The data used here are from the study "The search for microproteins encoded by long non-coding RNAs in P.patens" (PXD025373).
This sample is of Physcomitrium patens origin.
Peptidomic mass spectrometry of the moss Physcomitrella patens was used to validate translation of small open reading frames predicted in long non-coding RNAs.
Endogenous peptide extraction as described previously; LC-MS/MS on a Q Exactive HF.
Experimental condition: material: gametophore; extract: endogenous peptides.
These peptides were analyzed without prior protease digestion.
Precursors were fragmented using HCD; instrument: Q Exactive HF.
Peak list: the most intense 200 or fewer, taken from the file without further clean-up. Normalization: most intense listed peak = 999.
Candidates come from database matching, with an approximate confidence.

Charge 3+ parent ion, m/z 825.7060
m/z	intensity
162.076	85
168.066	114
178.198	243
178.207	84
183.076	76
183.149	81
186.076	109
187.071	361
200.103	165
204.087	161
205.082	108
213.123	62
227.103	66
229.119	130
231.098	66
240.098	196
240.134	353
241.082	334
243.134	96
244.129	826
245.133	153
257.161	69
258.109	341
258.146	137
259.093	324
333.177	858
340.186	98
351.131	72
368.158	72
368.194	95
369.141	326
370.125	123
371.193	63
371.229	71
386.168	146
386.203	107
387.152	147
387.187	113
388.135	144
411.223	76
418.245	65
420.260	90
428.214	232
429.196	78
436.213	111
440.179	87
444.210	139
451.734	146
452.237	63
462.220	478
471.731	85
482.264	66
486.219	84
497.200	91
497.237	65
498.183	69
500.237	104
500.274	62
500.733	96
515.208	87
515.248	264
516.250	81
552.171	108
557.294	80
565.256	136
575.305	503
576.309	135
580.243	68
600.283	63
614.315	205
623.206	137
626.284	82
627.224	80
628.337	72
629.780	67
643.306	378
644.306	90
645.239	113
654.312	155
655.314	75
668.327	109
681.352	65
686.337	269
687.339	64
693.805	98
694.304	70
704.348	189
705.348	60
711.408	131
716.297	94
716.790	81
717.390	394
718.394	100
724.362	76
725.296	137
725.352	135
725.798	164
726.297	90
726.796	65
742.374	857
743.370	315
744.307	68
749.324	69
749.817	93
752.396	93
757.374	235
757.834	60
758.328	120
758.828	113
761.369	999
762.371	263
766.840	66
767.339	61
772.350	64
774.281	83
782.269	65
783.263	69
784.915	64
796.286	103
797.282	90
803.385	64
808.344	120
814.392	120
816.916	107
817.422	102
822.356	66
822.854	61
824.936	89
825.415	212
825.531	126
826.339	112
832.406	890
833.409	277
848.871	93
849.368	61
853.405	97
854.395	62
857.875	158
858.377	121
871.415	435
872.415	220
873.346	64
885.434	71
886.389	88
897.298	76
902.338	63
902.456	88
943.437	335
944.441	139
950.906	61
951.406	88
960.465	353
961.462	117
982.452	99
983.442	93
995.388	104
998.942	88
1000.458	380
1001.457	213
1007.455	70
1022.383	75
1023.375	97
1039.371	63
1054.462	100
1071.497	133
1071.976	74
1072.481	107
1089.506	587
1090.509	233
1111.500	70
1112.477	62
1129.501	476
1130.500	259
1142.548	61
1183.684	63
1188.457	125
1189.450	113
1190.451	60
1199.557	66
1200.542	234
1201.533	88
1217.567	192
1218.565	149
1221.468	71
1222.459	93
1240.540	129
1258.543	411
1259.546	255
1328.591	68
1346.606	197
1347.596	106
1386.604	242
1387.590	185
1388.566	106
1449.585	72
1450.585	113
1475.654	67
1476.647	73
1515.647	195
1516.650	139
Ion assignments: 205.082 (y2) | 333.177 (y3) | 462.220 (y4) | 575.305 (y5) | 704.348 (y6) | 761.369 (y7) | 832.406 (y8) | 960.465 (y9) | 1089.506 (y10) | 1217.567 (y11) | 1346.606 (y12) | 1475.654 (y13) | 257.161 (b3) | 386.203 (b4) | 515.248 (b5) | 643.306 (b6) | 742.374 (b7) | 871.415 (b8) | 436.213 (b8++) | 1000.458 (b9) | 1129.501 (b10) | 565.256 (b10++) | 1258.543 (b11) | 629.780 (b11++) | 1386.604 (b12) | 693.805 (b12++) | 1515.647 (b13) | 758.328 (b13++) | 822.356 (b14++) | 857.875 (b15++) | 886.389 (b16++) | 950.906 (b17++) | 1007.455 (b18++) | 1071.976 (b19++) | 1200.542 (b21++) | 187.071 (y2-H2O) | 444.210 (y4-H2O) | 557.294 (y5-H2O) | 686.337 (y6-H2O) | 814.392 (y8-H2O) | 943.437 (y9-NH3) | 471.731 (y9-H2O++) | 1071.497 (y10-H2O) | 1072.481 (y10-NH3) | 1199.557 (y11-H2O) | 600.283 (y11-H2O++) | 1328.591 (y12-H2O) | 240.134 (b3-NH3) | 368.194 (b4-H2O) | 497.237 (b5-H2O) | 626.284 (b6-NH3) | 724.362 (b7-H2O) | 725.352 (b7-NH3) | 853.405 (b8-H2O) | 854.395 (b8-NH3) | 982.452 (b9-H2O) | 983.442 (b9-NH3) | 1111.500 (b10-H2O) | 1112.477 (b10-NH3) | 1240.540 (b11-H2O) | 749.324 (b13-H2O++) | 749.817 (b13-NH3++) | 848.871 (b15-H2O++) | 998.942 (b18-NH3++) | 200.103 (internal-QA) | 229.119 (internal-VE) | 231.098 (internal-EE-CO) | 240.098 (internal-EQ-H2O) | 241.082 (internal-EE-H2O) | 243.134 (internal-EI) | 258.109 (internal-EQ) | 258.146 (internal-KE) | 259.093 (internal-EE) | 368.158 (internal-QEQ-H2O) | 369.141 (internal-EEQ-H2O) | 370.125 (internal-EEE-H2O) | 371.193 (internal-AGEI) | 371.229 (internal-IEK) | 386.168 (internal-QEQ) | 387.152 (internal-EEQ) | 387.187 (internal-KEE) | 388.135 (internal-EEE) | 429.196 (internal-GEIE) | 486.219 (internal-EEQV) | 500.274 (internal-EIEK) | 515.208 (internal-EQEQ) | 516.250 (b5 isotope) | 576.309 (y5 isotope) | 644.306 (b6 isotope) | 687.339 (y6-H2O isotope) | 694.304 (b12++ isotope) | 705.348 (y6 isotope) | 758.828 (b13++ isotope) | 762.371 (y7 isotope) | 822.854 (b14++ isotope) | 833.409 (y8 isotope) | 849.368 (b15-H2O++ isotope) | 858.377 (b15++ isotope) | 872.415 (b8 isotope) | 944.441 (y9-NH3 isotope) | 951.406 (b17++ isotope) | 961.462 (y9 isotope) | 1001.457 (b9 isotope) | 1090.509 (y10 isotope) | 1130.500 (b10 isotope) | 1218.565 (y11 isotope) | 1259.546 (b11 isotope) | 1476.647 (y13 isotope) | 1516.650 (b13 isotope)
Possible peptides:
* GAKEEQVEEEEQEQAGEIEKEG (very strong, 99%)
Mods: none; Matched intensity: 67%; Backbone bonds with an ion: 19 of 21; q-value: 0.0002; From protein: Calnexin (LOC112279926, A0A2K1KUN5); Location: 517-538; Species: Physcomitrium patens; Precursor neutral mass: 2474.096 Da; Order not shown by the fragments: G1-K3